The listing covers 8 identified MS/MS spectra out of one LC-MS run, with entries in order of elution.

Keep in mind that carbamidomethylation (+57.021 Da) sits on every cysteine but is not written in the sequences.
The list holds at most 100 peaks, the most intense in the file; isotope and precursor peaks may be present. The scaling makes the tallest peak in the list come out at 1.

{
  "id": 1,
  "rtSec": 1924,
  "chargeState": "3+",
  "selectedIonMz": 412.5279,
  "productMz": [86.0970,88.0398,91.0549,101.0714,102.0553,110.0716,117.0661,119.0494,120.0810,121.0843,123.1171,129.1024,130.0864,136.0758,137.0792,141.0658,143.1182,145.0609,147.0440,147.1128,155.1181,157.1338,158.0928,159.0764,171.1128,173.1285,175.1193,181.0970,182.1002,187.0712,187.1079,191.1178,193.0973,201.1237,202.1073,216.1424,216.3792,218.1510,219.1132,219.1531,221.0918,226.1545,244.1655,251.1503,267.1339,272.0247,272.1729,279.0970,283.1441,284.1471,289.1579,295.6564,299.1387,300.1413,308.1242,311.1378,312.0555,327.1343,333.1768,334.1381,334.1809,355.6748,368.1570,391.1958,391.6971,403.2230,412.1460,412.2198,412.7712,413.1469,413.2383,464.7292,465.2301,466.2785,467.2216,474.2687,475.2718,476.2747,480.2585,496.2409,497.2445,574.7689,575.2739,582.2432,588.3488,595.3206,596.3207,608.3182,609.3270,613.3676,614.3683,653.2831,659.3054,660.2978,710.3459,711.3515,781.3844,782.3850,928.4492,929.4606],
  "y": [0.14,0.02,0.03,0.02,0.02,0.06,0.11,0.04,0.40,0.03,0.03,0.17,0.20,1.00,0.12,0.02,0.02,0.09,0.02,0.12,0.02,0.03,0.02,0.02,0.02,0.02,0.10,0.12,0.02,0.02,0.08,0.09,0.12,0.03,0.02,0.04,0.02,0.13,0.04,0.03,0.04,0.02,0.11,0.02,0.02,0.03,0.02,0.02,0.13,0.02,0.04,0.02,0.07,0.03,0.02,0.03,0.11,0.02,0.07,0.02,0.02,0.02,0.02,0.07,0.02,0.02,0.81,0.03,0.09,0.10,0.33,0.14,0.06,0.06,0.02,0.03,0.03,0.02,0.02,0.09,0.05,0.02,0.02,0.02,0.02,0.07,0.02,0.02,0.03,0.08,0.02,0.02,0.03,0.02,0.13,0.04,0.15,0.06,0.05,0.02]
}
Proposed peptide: SGYFADEYRK (0.99)
Precursor error: +0.0 ppm; Intensity explained: 52%; From protein: Uncharacterized protein (Esi_0177_0008, D7FN77); Organism: Ectocarpus siliculosus; Measured neutral mass: 1234.562 Da
Fragment ions: 136.0758 = Y immonium, 120.0810 = F immonium, 130.0864 = y1-NH3, 129.1024 = y1-H2O, 781.3844 = y6, 464.7292 = y7^2+, 710.3459 = y5, 283.1441 = internal-YF-CO, 147.1128 = y1, 193.0973 = internal-GY-CO, 137.0792 = Y immonium isotope, 117.0661 = a2, 191.1178 = internal-FA-CO, 145.0609 = b2, 391.1958 = y6^2+, 595.3206 = y4, 782.3850 = y6 isotope, 466.2785 = y3, 465.2301 = y7^2+ isotope, 928.4492 = y7, 219.1132 = internal-FA, 221.0918 = internal-GY, 289.1579 = y4-H2O^2+, 711.3515 = y5 isotope, 121.0843 = F immonium isotope, 311.1378 = internal-YF, 102.0553 = E immonium, 355.6748 = y5^2+, 929.4606 = y7 isotope, 159.0764 = internal-AD-CO, 308.1242 = b3, 596.3207 = y4 isotope, 284.1471 = internal-YF-CO isotope, 574.7689 = y9^2+, 391.6971 = y6^2+ isotope, 88.0398 = D immonium, 334.1381 = internal-FAD, 187.0712 = internal-AD, 575.2739 = y9^2+ isotope

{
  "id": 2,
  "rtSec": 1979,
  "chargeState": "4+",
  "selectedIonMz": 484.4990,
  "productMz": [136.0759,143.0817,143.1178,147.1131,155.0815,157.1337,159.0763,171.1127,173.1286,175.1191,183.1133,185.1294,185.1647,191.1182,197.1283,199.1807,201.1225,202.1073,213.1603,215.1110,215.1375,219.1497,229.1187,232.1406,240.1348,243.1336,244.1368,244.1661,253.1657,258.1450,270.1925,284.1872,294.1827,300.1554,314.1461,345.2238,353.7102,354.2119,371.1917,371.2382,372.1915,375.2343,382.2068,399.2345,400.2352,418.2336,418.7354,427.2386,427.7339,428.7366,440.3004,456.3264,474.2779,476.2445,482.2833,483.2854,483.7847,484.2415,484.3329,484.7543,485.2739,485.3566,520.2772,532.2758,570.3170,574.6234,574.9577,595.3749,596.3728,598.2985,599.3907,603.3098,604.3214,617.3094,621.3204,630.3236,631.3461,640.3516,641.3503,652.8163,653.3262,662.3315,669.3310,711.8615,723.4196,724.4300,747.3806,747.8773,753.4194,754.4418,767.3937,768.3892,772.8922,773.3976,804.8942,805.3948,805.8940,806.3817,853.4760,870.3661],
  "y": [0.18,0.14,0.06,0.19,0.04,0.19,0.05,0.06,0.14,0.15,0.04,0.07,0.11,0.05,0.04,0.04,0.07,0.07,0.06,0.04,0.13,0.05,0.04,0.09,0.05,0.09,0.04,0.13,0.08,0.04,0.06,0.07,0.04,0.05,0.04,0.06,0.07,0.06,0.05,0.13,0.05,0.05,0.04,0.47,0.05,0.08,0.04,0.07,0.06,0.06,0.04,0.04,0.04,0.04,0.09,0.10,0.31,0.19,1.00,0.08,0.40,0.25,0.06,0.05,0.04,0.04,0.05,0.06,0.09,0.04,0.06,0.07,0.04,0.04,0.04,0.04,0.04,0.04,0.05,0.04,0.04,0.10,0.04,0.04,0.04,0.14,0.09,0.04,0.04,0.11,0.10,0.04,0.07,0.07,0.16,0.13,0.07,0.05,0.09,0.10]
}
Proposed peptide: AAALDAVKEEM(ox)KETTSPK (0.99)
Precursor error: +0.1 ppm; Intensity explained: 15%; From protein: ZNF598/HEL2 PAH domain-containing protein (Esi_0638_0005, D7G5E7); Organism: Ectocarpus siliculosus; Measured neutral mass: 1933.967 Da
Fragment ions: 147.1131 = y1, 804.8942 = y14^2+, 143.0817 = b2, 244.1661 = y2, 805.3948 = y14^2+ isotope, 662.3315 = y6, 747.3806 = y13^2+, 805.8940 = y14^2+ 2nd isotope, 773.3976 = y14-CH4SO^2+ isotope, 772.8922 = y14-CH4SO^2+, 574.9577 = y15^3+ isotope, 574.6234 = y15^3+, 258.1450 = y5-H2O^2+, 747.8773 = y13^2+ isotope, 653.3262 = y11-H2O^2+, 711.8615 = y12^2+

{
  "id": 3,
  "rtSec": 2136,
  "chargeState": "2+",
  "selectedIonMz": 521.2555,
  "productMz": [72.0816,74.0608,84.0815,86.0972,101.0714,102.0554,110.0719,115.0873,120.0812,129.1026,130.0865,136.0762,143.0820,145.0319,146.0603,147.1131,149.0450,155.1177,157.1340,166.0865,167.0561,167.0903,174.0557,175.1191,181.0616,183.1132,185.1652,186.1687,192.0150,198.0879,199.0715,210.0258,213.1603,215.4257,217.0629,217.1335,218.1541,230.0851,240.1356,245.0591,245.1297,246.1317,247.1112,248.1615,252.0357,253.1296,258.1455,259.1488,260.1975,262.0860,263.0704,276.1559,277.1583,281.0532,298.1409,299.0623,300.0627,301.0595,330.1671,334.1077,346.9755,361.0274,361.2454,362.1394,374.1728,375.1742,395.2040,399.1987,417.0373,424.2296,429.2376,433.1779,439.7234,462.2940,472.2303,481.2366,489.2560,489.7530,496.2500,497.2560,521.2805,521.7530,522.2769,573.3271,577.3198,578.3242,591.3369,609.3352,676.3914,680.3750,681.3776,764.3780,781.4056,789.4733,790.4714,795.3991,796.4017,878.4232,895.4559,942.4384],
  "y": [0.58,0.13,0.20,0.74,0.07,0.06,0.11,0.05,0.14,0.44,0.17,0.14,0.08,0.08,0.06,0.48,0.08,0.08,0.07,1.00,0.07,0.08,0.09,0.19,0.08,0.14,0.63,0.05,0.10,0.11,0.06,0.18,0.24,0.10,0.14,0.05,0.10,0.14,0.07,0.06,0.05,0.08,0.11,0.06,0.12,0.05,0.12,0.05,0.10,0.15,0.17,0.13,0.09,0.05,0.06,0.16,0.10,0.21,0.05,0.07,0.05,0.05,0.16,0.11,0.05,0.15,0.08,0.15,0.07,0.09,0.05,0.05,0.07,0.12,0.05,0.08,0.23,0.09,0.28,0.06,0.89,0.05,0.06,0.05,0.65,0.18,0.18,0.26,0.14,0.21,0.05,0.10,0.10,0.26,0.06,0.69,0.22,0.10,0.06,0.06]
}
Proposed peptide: VM(ox)DAITGYR (0.99)
Precursor error: +0.4 ppm; Intensity explained: 29%; From protein: Mannitol 1-phosphate dehydrogenase (MPDH1, D7FMJ8); Organism: Ectocarpus siliculosus; Measured neutral mass: 1040.496 Da
Fragment ions: 86.0972 = L/I immonium, 795.3991 = y7, 72.0816 = V immonium, 496.2500 = y4, 609.3352 = y5, 489.2560 = precursor-CH4SO^2+, 796.4017 = y7 isotope, 680.3750 = y6, 175.1191 = y1, 183.1132 = b2-CH4SO, 136.0762 = Y immonium, 74.0608 = T immonium, 247.1112 = b2, 362.1394 = b3, 489.7530 = precursor-CH4SO^2+ isotope, 395.2040 = y3, 334.1077 = internal-M(ox)DA, 942.4384 = y8, 298.1409 = b3-CH4SO, 497.2560 = y4 isotope, 433.1779 = b4, 681.3776 = y6 isotope

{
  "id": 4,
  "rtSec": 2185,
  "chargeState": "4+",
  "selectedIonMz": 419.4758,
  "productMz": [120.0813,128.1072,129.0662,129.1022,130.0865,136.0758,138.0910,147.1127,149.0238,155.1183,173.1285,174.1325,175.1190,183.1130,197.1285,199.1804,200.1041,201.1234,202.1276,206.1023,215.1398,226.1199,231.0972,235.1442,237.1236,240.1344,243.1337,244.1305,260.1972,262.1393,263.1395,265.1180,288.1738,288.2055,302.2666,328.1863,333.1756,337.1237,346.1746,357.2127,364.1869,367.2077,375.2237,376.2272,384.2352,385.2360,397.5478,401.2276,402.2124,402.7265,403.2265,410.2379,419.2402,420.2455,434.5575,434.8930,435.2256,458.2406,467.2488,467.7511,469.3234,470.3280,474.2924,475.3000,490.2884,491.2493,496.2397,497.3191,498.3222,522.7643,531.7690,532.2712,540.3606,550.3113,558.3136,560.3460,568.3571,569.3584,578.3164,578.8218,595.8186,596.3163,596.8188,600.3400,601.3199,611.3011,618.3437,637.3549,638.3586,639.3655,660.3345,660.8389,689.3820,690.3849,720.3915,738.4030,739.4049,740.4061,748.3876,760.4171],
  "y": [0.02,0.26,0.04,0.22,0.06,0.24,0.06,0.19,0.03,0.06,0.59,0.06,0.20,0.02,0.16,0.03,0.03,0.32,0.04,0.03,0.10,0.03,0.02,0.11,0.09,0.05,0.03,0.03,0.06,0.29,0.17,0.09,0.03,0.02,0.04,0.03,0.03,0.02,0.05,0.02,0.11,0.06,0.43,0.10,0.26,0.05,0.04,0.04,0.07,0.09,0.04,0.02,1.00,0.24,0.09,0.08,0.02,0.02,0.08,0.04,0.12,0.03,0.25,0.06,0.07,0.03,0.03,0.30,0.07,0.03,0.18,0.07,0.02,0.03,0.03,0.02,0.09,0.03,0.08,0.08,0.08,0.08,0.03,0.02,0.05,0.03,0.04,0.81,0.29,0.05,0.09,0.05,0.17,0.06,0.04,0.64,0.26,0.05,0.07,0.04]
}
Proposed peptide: EIIEKEEASAPFRR (0.90)
Precursor error: +0.2 ppm; Intensity explained: 12%; From protein: Uncharacterized protein (Esi_0005_0249, D8LNW4); Organism: Ectocarpus siliculosus; Measured neutral mass: 1673.874 Da
Fragment ions: 175.1190 = y1, 531.7690 = y9^2+, 215.1398 = a2, 402.7265 = y7^2+, 660.3345 = y11^2+, 467.2488 = y8^2+, 595.8186 = y10^2+, 596.3163 = y10^2+ isotope, 532.2712 = y9^2+ isotope, 367.2077 = y6^2+, 660.8389 = y11^2+ isotope, 403.2265 = y7^2+ isotope, 397.5478 = y10^3+, 467.7511 = y8^2+ isotope, 243.1337 = b2, 522.7643 = y9-H2O^2+, 596.8188 = y10^2+ 2nd isotope, 288.1738 = y4^2+, 558.3136 = y4-NH3, 458.2406 = y8-H2O^2+, 120.0813 = F immonium
Probably mixed in: RLNIAAQTELK (3+, m/z 419.58): 147.1127 = y1, 260.1972 = y2, 384.2352 = b3, 490.2884 = y4, 497.3191 = b4, 568.3571 = b5, 618.3437 = y5, 689.3820 = y6, 760.4171 = y7

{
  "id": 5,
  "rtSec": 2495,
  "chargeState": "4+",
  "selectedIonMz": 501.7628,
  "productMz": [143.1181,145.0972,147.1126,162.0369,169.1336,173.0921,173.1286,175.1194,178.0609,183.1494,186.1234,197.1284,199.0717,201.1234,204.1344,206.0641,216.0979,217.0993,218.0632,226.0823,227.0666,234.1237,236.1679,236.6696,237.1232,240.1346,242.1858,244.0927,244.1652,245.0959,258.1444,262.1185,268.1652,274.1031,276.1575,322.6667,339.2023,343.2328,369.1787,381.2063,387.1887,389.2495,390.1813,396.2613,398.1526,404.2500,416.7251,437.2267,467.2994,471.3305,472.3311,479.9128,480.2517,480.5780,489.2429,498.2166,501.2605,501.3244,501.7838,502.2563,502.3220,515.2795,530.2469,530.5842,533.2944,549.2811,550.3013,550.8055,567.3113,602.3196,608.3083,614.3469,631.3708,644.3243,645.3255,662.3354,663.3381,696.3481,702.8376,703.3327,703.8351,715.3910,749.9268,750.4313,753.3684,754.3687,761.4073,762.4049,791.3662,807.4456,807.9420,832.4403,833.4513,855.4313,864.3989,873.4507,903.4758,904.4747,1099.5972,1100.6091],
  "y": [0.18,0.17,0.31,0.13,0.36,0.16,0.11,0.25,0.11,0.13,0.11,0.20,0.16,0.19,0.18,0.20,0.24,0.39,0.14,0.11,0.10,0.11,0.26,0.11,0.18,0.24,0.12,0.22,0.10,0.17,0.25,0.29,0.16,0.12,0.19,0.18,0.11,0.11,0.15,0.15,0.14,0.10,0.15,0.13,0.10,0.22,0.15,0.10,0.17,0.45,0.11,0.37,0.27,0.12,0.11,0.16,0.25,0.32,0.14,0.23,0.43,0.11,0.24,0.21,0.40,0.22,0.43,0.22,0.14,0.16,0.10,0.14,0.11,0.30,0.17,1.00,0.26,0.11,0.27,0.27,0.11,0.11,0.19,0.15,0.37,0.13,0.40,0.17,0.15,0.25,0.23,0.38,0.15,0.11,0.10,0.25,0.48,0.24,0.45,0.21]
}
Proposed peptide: FNEDGTLKPVAAVEEKEK (0.99)
Precursor error: +0.5 ppm; Intensity explained: 44%; Measured neutral mass: 2003.022 Da
Fragment ions: 662.3354 = y5, 903.4758 = y8, 1099.5972 = y10, 550.3013 = y10^2+, 533.2944 = y4, 761.4073 = y6, 832.4403 = y7, 147.1126 = y1, 644.3243 = y5-H2O, 262.1185 = b2, 663.3381 = y5 isotope, 807.4456 = y15^2+, 258.1444 = y2-H2O, 904.4747 = y8 isotope, 807.9420 = y15^2+ isotope, 404.2500 = y3, 550.8055 = y10^2+ isotope, 1100.6091 = y10 isotope, 276.1575 = y2, 749.9268 = y14^2+, 322.6667 = y5-H2O^2+, 762.4049 = y6 isotope, 645.3255 = y5-H2O isotope, 268.1652 = internal-PVA, 381.2063 = y6^2+, 369.1787 = internal-EEK-H2O, 750.4313 = y14^2+ isotope, 416.7251 = y7^2+, 833.4513 = y7 isotope, 567.3113 = internal-PVAAVE, 614.3469 = y11^2+, 387.1887 = internal-EEK, 396.2613 = internal-KPVA, 274.1031 = internal-DGT, 515.2795 = y4-H2O, 339.2023 = internal-PVAA, 343.2328 = internal-TLK, 234.1237 = a2

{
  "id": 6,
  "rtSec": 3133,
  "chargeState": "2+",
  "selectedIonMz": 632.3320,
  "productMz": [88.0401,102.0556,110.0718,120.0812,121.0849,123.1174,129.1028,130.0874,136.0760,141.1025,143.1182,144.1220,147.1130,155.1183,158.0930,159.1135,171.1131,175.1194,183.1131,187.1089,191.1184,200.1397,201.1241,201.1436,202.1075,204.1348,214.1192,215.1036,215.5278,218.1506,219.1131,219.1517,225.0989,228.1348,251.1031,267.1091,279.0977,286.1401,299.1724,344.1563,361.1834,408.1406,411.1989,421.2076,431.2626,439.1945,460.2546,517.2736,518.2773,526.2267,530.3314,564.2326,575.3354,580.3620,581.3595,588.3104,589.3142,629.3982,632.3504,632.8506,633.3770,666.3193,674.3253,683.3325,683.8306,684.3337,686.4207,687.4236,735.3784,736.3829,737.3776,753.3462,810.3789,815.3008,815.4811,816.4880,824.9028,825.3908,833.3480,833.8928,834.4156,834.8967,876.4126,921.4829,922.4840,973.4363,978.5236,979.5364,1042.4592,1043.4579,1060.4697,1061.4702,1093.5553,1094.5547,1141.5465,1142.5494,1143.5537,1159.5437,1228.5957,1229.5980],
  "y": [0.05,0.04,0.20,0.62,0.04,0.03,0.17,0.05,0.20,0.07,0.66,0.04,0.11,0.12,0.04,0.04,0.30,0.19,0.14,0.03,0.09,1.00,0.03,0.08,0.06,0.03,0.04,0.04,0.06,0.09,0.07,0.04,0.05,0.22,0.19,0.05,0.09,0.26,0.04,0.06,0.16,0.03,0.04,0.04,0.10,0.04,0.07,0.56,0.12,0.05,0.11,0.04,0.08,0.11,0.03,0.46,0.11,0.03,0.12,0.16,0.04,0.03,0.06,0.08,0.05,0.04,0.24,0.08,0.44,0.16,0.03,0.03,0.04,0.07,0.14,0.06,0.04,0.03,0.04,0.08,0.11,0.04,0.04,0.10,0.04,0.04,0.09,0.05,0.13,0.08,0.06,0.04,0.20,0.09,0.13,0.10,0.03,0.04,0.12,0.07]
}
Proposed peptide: AVDYEGVVNVAK (0.99)
Precursor error: -1.0 ppm; Intensity explained: 35%; From protein: NAD(P)-binding domain-containing protein (Esi_0012_0056, D8LDG8); Organism: Ectocarpus siliculosus; Measured neutral mass: 1262.649 Da
Fragment ions: 200.1397 = y2-H2O, 143.1182 = a2, 171.1131 = b2, 286.1401 = b3, 686.4207 = y7, 1093.5553 = y10, 136.0760 = Y immonium, 129.1028 = y1-H2O, 147.1130 = y1, 530.3314 = y5, 431.2626 = y4, 218.1506 = y2, 1094.5547 = y10 isotope, 978.5236 = y9, 201.1436 = y2-H2O isotope, 687.4236 = y7 isotope, 88.0401 = D immonium, 130.0874 = y1-NH3, 102.0556 = E immonium, 144.1220 = a2 isotope, 408.1406 = internal-DYE, 629.3982 = y6, 201.1241 = y2-NH3

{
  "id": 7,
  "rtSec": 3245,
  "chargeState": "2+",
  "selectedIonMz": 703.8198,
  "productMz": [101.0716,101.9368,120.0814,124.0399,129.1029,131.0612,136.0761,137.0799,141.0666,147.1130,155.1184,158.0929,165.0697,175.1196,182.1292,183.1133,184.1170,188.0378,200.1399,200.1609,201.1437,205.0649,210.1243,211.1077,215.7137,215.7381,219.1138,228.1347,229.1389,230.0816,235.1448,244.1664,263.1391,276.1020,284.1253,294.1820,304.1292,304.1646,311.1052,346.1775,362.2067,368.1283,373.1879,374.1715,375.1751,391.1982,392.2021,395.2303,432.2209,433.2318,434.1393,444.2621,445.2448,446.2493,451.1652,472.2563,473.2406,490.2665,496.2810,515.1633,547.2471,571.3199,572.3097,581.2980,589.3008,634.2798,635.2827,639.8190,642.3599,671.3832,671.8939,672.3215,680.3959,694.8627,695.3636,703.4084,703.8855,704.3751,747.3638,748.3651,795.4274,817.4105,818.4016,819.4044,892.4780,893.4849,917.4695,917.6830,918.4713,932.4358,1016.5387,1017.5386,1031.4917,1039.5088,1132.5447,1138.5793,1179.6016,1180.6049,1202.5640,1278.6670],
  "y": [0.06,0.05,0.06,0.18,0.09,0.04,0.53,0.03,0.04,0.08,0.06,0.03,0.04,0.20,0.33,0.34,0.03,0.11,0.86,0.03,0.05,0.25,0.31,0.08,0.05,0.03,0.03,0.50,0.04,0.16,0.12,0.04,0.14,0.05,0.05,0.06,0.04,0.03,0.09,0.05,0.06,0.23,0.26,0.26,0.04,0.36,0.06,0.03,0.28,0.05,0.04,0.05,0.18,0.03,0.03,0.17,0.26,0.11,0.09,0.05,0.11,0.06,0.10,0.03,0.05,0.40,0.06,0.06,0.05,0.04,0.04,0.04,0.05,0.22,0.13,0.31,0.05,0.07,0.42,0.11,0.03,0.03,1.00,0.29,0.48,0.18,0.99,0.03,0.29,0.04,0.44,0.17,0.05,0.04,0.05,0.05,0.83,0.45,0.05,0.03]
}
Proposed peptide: GM(ox)YM(ox)PDAITTFK (0.90)
Precursor error: -0.5 ppm; Intensity explained: 15%; From protein: Alkaline phosphatase (Esi_0016_0048, D7FLI4); Organism: Ectocarpus siliculosus; Measured neutral mass: 1405.625 Da
Fragment ions: 136.0761 = Y immonium, 892.4780 = y8, 205.0649 = b2, 368.1283 = b3, 893.4849 = y8 isotope, 496.2810 = y4, 129.1029 = y1-H2O, 147.1130 = y1, 294.1820 = y2, 120.0814 = F immonium, 1138.5793 = y10-CH4SO, 680.3959 = y6, 515.1633 = b4, 304.1292 = b3-CH4SO, 141.0666 = b2-CH4SO, 1039.5088 = y9, 395.2303 = y3, 795.4274 = y7, 451.1652 = b4-CH4SO, 137.0799 = Y immonium isotope
Probably mixed in: QVYVVALSDQER (2+, m/z 703.87): 175.1196 = y1, 228.1347 = b2, 304.1646 = y2, 391.1982 = b3, 432.2209 = y3, 490.2665 = b4, 547.2471 = y4, 634.2798 = y5, 747.3638 = y6, 818.4016 = y7, 917.4695 = y8, 1016.5387 = y9, 1179.6016 = y10, 1278.6670 = y11

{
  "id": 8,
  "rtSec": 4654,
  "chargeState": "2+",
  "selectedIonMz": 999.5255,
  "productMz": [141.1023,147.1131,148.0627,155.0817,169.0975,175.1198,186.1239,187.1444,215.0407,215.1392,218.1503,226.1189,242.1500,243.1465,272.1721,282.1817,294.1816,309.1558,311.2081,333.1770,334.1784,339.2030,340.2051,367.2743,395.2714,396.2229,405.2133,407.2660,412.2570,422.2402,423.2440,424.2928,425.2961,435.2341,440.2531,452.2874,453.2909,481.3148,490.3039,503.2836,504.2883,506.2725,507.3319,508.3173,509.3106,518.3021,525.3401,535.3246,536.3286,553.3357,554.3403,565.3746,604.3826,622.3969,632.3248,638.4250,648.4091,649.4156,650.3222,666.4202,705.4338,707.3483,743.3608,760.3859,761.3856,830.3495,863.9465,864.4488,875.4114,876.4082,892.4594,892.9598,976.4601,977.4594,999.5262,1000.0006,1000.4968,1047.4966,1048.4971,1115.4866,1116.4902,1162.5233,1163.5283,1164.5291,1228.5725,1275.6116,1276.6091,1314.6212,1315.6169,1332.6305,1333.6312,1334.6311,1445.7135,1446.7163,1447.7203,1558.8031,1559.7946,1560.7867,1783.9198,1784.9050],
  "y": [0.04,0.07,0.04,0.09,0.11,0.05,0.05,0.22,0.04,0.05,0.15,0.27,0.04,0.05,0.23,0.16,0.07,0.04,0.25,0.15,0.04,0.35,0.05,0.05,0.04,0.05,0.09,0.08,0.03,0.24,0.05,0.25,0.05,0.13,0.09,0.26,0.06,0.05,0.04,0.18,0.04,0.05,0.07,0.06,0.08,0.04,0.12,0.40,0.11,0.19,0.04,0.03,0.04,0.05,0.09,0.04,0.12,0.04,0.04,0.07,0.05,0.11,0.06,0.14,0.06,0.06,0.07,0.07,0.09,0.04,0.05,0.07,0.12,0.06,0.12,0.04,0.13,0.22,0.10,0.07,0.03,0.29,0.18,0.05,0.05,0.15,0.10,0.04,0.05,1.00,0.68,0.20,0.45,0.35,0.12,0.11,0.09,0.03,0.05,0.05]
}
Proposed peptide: TIGPALIGLDATDQEGIDAK (0.99)
Precursor error: +2.4 ppm; Intensity explained: 78%; From protein: phosphopyruvate hydratase (Esi_0349_0004, D7FYQ9); Organism: Ectocarpus siliculosus; Measured neutral mass: 1997.036 Da
Fragment ions: 1332.6305 = y13, 1333.6312 = y13 isotope, 1445.7135 = y14, 535.3246 = b6-H2O, 339.2030 = internal-IGPA, 1446.7163 = y14 isotope, 1162.5233 = y11, 226.1189 = internal-GPA, 452.2874 = internal-PALIG, 422.2402 = b5-H2O, 187.1444 = a2, 1047.4966 = y10, 1334.6311 = y13 2nd isotope, 553.3357 = b6, 503.2836 = y5, 1163.5283 = y11 isotope, 282.1817 = internal-PAL, 218.1503 = y2, 333.1770 = y3, 1275.6116 = y12, 760.3859 = y7, 976.4601 = y9, 648.4091 = b7-H2O, 999.5262 = precursor^2+, 1447.7203 = y14 2nd isotope, 525.3401 = a6, 169.0975 = internal-PA, 536.3286 = b6-H2O isotope, 1558.8031 = y15, 1048.4971 = y10 isotope, 1276.6091 = y12 isotope, 1559.7946 = y15 isotope, 440.2531 = b5, 875.4114 = y8, 632.3248 = y6, 155.0817 = internal-GP, 863.9465 = y17^2+, 666.4202 = b7, 864.4488 = y17^2+ isotope, 147.1131 = y1, 892.9598 = y18^2+ isotope, 743.3608 = y7-NH3, 977.4594 = y9 isotope, 761.3856 = y7 isotope, 453.2909 = internal-PALIG isotope, 892.4594 = y18^2+, 215.1392 = b2, 705.4338 = b8-H2O, 423.2440 = b5-H2O isotope, 1315.6169 = y13-H2O isotope, 1164.5291 = y11 2nd isotope, 1783.9198 = y18, 340.2051 = internal-IGPA isotope, 638.4250 = a7, 554.3403 = b6 isotope, 334.1784 = y3 isotope, 649.4156 = b7-H2O isotope, 504.2883 = y5 isotope, 876.4082 = y8 isotope, 141.1023 = internal-PA-CO, 1314.6212 = y13-H2O, 565.3746 = internal-PALIGL, 1560.7867 = y15 2nd isotope, 412.2570 = a5

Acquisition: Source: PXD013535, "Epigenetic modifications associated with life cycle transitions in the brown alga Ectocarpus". The analysed material came from Ectocarpus siliculosus. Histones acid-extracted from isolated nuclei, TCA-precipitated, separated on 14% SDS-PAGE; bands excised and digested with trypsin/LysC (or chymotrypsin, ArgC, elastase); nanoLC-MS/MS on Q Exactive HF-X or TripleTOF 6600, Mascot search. The sample: strain: Ec32; material: histones from isolated nuclei; extract: acid-extracted histones, SDS-PAGE gel band, protease digest. Proteins were cut into peptides with trypsin. Spectra from Q Exactive HF-X, fragmentation method HCD.